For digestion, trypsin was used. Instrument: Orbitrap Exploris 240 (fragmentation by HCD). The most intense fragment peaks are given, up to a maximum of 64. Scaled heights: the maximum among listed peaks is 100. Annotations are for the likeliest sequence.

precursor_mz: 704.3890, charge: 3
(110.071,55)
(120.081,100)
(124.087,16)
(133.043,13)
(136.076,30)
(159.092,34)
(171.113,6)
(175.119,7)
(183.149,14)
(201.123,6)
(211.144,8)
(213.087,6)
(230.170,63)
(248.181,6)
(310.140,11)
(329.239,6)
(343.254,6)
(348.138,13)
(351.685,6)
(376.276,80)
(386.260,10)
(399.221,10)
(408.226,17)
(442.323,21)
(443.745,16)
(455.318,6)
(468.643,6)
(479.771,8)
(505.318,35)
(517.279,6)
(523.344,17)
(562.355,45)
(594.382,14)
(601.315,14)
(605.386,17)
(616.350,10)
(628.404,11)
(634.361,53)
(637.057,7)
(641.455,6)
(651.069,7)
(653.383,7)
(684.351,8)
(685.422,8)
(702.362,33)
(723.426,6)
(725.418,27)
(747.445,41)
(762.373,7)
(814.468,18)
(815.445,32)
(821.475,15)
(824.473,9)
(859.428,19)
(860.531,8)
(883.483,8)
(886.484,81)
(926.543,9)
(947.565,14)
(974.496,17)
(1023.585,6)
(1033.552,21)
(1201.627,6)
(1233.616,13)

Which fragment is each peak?
120.081 (imm. F) | 201.123 (SL internal) | 230.170 (cleaved tag) | 376.276 (y1) | 505.318 (y2) | 601.315 (b4) | 616.350 (y3-H2O) | 634.361 (y3) | 684.351 (b5-H2O) | 702.362 (b5) | 747.445 (y4) | 815.445 (b6) | 860.531 (y5) | 886.484 (b7) | 947.565 (y6) | 1033.552 (b8) | 1233.616 (b10-H2O)

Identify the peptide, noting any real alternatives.
[TMT6plex]-QGADTLAFMSLLEEK[TMT6plex] (almost certain, 99%)

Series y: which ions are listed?
y1, y2, y3, y4, y5 and y6.

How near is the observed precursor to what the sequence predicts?
Calculated m/z 704.3868 implies an error of +3.1 ppm.

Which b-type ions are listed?
b4, b5, b6, b7 and b8.

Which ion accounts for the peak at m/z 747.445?
At m/z 747.445 the ion is y4, which denotes the last 4 residues (LEEK), charge 1+.